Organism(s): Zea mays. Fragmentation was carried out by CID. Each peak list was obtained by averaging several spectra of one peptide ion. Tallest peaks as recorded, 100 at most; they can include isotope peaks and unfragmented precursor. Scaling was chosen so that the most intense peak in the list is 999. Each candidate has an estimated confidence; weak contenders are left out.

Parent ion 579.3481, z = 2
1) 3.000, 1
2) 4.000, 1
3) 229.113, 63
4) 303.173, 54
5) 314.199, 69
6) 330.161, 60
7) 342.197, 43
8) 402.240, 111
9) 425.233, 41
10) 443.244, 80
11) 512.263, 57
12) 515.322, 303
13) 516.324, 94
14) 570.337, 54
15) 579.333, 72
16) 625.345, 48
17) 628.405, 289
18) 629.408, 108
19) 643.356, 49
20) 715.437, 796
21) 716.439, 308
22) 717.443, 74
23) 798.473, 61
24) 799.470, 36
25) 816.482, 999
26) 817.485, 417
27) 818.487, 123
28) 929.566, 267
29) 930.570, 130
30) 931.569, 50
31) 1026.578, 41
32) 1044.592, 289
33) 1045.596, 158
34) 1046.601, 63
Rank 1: LN(+0.98)LTSILVQR - 99%
Modified residues: deamidation on N2; Theoretical neutral mass: 1156.6816 Da; Explained intensity: 100%; Cleavages seen: 8 of 9; Species: Zea mays; Residues the ladder does not order: Q9-R10
Explained peaks: y2+ at 303.173 | y3+ at 402.240 | y4+ at 515.322 | y5+ at 628.405 | y6+ at 715.437 | y7+ at 816.482 | y8+ at 929.566 | y9+ at 1044.592 | b2+ at 229.113 | b3+ at 342.197 | b4+ at 443.244 | b6+ at 643.356 | y7-H2O+ at 798.473 | y9-H2O+ at 1026.578 | b4-H2O+ at 425.233 | b5-H2O+ at 512.263 | b6-H2O+ at 625.345 | a3+ at 314.199 | precursor-H2O++ at 570.337 | precursor++ at 579.333 | N(+0.98)LT internal at 330.161 | y4+ iso1 at 516.324 | y5+ iso1 at 629.408 | y6+ iso1 at 716.439 | y6+ iso2 at 717.443 | y7-H2O+ iso1 at 799.470 | y7+ iso1 at 817.485 | y7+ iso2 at 818.487 | y8+ iso1 at 930.570 | y8+ iso2 at 931.569 | y9+ iso1 at 1045.596 | y9+ iso2 at 1046.601